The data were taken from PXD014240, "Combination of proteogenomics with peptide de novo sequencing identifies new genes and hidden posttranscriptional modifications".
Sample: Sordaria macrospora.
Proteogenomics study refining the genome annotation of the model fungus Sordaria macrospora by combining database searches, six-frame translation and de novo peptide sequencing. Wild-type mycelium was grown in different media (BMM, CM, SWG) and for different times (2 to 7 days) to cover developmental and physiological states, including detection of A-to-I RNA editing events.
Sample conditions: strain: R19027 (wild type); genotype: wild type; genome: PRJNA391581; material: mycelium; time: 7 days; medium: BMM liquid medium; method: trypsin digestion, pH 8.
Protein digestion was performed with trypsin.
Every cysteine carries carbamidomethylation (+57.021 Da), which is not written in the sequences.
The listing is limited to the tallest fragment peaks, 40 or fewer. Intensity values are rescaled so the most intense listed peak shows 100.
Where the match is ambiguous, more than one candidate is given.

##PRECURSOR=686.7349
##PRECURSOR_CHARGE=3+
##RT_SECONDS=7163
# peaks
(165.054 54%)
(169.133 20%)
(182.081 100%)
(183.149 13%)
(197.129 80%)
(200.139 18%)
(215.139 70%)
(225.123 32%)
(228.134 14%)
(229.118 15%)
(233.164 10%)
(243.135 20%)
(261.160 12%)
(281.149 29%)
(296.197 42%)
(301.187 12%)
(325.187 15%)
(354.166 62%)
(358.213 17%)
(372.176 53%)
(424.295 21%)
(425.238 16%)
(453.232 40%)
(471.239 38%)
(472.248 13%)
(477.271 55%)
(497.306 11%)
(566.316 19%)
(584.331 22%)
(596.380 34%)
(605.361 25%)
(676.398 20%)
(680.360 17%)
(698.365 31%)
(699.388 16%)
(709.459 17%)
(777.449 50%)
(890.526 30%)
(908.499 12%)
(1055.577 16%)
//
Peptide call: EIEVINPLFLLTAKPVVY
Certainty: firm, 99%
Modifications: none; Error: +0.8 ppm; Share of listed intensity explained: 84%; Source protein: Obg-like ATPase 1 (SMACR_04940, A0A8S8ZFH1); Location: 418-435; Species: Sordaria macrospora
Marked peaks:
- y1, 182.081
- y2, 281.149
- y4, 477.271
- y5, 605.361
- y6, 676.398
- y7, 777.449
- y8, 890.526
- b2, 243.135
- b3, 372.176
- b4, 471.239
- b5, 584.331
- b6, 698.365
- b8, 908.499
- b9, 1055.577
- b2-H2O, 225.123
- b3-H2O, 354.166
- b4-H2O, 453.232
- b5-H2O, 566.316
- b6-H2O, 680.360
- a2, 215.139
- PV-CO internal, 169.133
- PV internal, 197.129
- AK internal, 200.139
- IN internal, 228.134
- EV internal, 229.118
- LF-CO internal, 233.164
- LF internal, 261.160
- PVV internal, 296.197
- TAK internal, 301.187
- INP internal, 325.187
- PLF internal, 358.213